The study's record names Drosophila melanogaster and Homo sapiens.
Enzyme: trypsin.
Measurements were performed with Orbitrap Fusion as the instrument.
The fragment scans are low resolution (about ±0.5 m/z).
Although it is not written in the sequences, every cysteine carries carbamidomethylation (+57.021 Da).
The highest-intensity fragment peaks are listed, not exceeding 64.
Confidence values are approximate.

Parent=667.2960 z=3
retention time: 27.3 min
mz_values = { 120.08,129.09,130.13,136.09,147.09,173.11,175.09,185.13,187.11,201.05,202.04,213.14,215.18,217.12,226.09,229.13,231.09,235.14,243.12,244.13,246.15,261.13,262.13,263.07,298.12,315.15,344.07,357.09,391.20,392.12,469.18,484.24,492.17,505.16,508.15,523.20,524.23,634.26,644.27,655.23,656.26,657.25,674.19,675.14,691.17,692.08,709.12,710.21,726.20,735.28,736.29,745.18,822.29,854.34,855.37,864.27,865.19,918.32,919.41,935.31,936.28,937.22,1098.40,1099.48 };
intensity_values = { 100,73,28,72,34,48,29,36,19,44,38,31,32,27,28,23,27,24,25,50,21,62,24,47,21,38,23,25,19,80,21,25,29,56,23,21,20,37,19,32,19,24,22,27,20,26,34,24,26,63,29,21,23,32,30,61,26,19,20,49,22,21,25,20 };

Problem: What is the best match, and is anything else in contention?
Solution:
  FDMNSNIDQAETEIMNK, probability 0.99

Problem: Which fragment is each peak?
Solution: imm. F = 120.08; y1-H2O+ = 129.09; y1+ = 147.09; y2-H2O+ = 243.12; y2+ = 261.13; b2+ = 263.07; y3+ = 392.12; b8++ = 469.18; y4+ = 505.16; b4+ = 508.15; y9-H2O++ = 523.20; y5+ = 634.26; b6-H2O+ = 691.17; b6-NH3+ = 692.08; b6+ = 709.12; y6+ = 735.28; y6+ isotope = 736.29; b7+ = 822.29; y7+ = 864.27; y7+ isotope = 865.19; y8+ = 935.31; y8+ isotope = 936.28